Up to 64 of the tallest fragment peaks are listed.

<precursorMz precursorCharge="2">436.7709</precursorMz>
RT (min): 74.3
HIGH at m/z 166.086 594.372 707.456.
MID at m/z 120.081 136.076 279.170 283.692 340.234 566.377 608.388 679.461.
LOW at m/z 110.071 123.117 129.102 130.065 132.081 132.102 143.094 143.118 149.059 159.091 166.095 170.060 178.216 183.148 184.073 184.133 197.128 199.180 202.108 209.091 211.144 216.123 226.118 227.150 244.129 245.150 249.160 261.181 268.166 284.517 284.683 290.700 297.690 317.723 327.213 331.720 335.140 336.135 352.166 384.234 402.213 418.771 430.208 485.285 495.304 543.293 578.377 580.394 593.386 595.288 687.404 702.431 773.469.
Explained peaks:
ion	m/z
F immonium	120.081
a2	143.118
y1	166.086
int(PL-CO)	183.148
int(PL)	211.144
int(GPL)	268.166
y2	279.170
b6^2	297.690
b3	327.213
b4	384.234
a6	566.377
b6	594.372
a7	679.461
y6	702.431
b7	707.456
y7	773.469
Peptide matches:
- VARGPLLF	high, 99%
PTMs: none | Elemental formula: C42H69N11O9 | Calculated mass: 871.5280 Da | Mass error: -0.8 ppm | Matched intensity: 63% | Bonds covered: 6 of 7 | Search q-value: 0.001 | Stretches of unproven order: P5-L6

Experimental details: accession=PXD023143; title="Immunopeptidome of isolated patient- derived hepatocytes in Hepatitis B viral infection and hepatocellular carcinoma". The specimen is from Homo sapiens. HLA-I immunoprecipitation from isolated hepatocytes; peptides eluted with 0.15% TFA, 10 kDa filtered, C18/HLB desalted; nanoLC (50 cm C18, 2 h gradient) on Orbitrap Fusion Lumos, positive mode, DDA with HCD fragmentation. Conditions of this sample: extract: HLA-I bound peptides (immunoprecipitation). Enzyme field: none; sample not digested. The instrument in this experiment was Orbitrap Fusion Lumos; ions were fragmented by HCD.